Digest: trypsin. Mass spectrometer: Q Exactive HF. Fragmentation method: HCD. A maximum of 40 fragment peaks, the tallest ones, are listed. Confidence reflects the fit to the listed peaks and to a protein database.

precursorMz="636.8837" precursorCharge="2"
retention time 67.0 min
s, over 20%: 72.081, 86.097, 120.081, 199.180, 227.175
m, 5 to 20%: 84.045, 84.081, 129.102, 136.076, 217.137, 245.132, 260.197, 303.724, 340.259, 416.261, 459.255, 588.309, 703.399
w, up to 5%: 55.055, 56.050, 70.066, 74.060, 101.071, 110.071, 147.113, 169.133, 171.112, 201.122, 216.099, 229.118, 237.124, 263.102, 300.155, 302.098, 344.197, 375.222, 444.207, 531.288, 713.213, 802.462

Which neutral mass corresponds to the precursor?
1271.753 Da = 2 × (m/z − 1.00728).

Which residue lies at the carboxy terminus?
That is lysine (K).

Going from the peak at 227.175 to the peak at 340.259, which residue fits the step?
The spacing of 113.084 matches leucine or isoleucine (L/I), whose residue mass is 113.084.

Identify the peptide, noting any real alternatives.
LILMVSQLDLK
Estimated confidence: 99%
Could also be: -

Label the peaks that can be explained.
147.113	y1 +K
260.197	y2 +L
375.222	y3 +D
703.399	y6 +SQL
802.462	y7 +V
227.175	b2 +LI
340.259	b3 +L
129.102	y1-H2O
199.180	a2
201.122	internal-LD-CO
216.099	internal-SQ
217.137	internal-LM-CO
229.118	internal-LD
245.132	internal-LM
344.197	internal-LMV
444.207	internal-SQLD
72.081	imm. V
84.045	imm. Q-NH3
84.081	imm. K-NH3
86.097	imm. L/I
101.071	imm. Q

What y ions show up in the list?
y1, y2, y3, y6 and y7.